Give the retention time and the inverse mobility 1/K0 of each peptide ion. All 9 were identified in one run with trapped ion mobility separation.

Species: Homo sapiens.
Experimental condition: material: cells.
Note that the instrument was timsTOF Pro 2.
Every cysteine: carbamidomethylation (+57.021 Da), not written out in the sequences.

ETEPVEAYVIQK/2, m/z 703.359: 65.6 min, 1/K0 0.964
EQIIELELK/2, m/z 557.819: 80.4 min, 1/K0 0.875
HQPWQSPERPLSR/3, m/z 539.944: 44.2 min, 1/K0 0.818
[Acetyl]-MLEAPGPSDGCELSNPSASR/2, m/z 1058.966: 86.3 min, 1/K0 1.168
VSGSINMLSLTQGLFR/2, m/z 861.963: 107.9 min, 1/K0 1.074
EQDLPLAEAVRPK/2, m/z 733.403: 63.1 min, 1/K0 1.014
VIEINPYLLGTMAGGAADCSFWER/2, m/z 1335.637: 111.2 min, 1/K0 1.339
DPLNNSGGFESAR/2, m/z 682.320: 53.4 min, 1/K0 0.938
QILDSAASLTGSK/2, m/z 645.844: 65.3 min, 1/K0 0.928